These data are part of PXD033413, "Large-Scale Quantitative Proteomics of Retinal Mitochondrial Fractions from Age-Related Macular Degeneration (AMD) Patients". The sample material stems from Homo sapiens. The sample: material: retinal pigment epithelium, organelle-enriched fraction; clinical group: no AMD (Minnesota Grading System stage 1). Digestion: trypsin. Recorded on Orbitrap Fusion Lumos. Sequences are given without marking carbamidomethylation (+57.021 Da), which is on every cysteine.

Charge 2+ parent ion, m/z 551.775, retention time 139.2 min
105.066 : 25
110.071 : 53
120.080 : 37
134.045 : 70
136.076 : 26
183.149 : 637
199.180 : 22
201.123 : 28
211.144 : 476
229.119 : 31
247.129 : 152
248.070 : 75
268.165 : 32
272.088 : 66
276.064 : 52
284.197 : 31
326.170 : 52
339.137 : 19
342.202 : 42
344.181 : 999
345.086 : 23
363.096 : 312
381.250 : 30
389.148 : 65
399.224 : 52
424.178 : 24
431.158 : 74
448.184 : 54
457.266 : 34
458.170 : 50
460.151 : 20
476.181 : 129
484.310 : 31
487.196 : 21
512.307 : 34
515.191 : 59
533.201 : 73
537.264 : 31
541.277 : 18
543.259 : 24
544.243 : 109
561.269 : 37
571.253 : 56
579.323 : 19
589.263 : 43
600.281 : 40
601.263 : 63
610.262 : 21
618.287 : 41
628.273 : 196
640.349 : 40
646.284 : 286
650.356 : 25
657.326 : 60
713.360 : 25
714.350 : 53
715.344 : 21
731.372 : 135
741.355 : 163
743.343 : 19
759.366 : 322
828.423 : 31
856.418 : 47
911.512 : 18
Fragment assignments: y1 at 134.045, internal LP-CO at 183.149, internal LP at 211.144, y2-H2O at 229.119, y2 at 247.129, b2 at 248.070, internal GLP at 268.165, internal CD at 276.064, internal LLG at 284.197, y3-H2O at 326.170, internal DLL at 342.202, y3 at 344.181, b3-H2O at 345.086, b3 at 363.096, internal LGLP at 381.250, internal CDL at 389.148, internal DLLG at 399.224, a4 at 448.184, y4 at 457.266, b4-H2O at 458.170, b4 at 476.181, p-NH3^2 at 543.259, a5 at 561.269, b5-H2O at 571.253, b5 at 589.263, a6 at 618.287, b6-H2O at 628.273, b6 at 646.284, a7 at 731.372, b7-H2O at 741.355, b7 at 759.366, a8 at 828.423, b8 at 856.418
Proposed sequence: SCDLLGLPID
Confidence: near certain
Modified residues: only the fixed ones
Molecular formula: C47H79N11O17S
Matched intensity: 80%
Backbone bonds with an ion: 8 of 9
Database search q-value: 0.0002
Protein match: Retinol dehydrogenase 11 (RDH11, Q8TC12)
Species: Homo sapiens
Specificity: one end was not made by the enzyme